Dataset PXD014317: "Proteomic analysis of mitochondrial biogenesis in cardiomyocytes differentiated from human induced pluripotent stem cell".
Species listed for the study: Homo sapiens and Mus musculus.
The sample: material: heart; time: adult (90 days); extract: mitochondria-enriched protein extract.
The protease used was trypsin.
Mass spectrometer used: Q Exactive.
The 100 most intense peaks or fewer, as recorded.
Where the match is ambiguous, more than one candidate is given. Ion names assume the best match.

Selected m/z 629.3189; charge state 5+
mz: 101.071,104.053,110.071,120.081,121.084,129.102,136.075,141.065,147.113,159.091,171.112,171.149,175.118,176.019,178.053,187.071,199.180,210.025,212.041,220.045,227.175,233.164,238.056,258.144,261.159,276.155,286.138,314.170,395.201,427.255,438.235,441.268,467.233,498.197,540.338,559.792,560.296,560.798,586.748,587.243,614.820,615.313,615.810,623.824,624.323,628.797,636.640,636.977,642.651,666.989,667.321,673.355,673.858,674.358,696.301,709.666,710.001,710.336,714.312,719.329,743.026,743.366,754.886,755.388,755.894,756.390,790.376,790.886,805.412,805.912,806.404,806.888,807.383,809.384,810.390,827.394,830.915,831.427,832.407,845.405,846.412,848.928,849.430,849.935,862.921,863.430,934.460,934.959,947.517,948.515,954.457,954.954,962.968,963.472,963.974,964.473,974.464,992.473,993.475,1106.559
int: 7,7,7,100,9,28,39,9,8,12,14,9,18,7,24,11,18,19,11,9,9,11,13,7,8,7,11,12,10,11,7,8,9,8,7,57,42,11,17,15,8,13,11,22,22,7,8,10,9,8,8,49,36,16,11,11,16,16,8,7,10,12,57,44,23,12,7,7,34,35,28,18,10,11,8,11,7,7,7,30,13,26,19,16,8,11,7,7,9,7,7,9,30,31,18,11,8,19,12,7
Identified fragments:
m/z 120.081: imm(F)
m/z 559.792: y9++
m/z 754.886: y12++
m/z 673.355: y11++
m/z 755.388: y12++ iso1
m/z 560.296: y9++ iso1
m/z 136.075: imm(Y)
m/z 673.858: y11++ iso1
m/z 805.912: y13++ iso1
m/z 805.412: y13++
m/z 963.472: y17++ iso1
m/z 962.968: y17++
m/z 845.405: b8
m/z 848.928: y14++
m/z 755.894: y12++ iso2
m/z 623.824: y10++
m/z 624.323: y10++ iso1
m/z 992.473: b9
m/z 849.430: y14++ iso1
m/z 199.180: int. LL-CO
m/z 963.974: y17++ iso2
m/z 175.118: y1
m/z 849.935: y14++ iso2
m/z 674.358: y11++ iso2
m/z 171.112: int. LG
m/z 615.313: y10-NH3++
m/z 846.412: b8 iso1
m/z 993.475: b9 iso1
m/z 756.390: y12++ iso3
m/z 827.394: b8-H2O
m/z 615.810: y10-NH3++ iso1
m/z 233.164: int. LF-CO
m/z 964.473: a9
m/z 560.798: y9++ iso2
m/z 121.084: imm(F) iso1
m/z 227.175: int. LL
m/z 954.954: y17-NH3++ iso1
m/z 974.464: b9-H2O
m/z 261.159: int. LF
m/z 614.820: y10-H2O++
m/z 714.312: b7-H2O
m/z 954.457: y17-NH3++
m/z 934.460: y16++
m/z 101.071: imm(Q)
m/z 934.959: y16++ iso1
m/z 110.071: imm(H)
Sequence: EPYSGPTLFLLGGNSTYVQPSHHSEIRR - strong
Calculated mass: 3141.5632 Da
Explained intensity: 64%
Bond coverage: 11 of 27
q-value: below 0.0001
Precursor neutral mass: 3141.558 Da